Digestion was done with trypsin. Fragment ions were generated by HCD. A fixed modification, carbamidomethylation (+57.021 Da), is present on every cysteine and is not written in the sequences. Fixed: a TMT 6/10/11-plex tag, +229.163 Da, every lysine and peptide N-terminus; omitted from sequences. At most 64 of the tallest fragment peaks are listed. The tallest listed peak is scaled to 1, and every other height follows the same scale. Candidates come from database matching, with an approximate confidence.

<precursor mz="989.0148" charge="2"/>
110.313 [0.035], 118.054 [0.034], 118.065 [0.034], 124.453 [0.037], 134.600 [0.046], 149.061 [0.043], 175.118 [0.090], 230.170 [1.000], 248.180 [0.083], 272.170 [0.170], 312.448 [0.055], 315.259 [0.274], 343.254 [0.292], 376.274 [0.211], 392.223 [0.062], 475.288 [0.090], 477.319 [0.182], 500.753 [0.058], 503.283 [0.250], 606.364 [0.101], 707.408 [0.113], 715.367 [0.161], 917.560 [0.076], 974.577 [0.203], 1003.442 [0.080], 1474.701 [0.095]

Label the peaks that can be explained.
tag ion at 230.170, a1+ at 315.259, b1+ at 343.254, y1+ at 376.274, a2+ at 475.288, y2+ at 477.319, b2+ at 503.283, y3+ at 606.364, y4+ at 707.408, b4+ at 715.367, y6+ at 917.560, y7+ at 974.577, b6+ at 1003.442

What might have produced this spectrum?
ICPDCQGPLTETK - high

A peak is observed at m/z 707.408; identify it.
m/z 707.408 is assigned as y4+, that is, the last 4 residues (TETK), charge 1+.

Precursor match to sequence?
Calculated m/z: 989.0129; error: +1.9 ppm.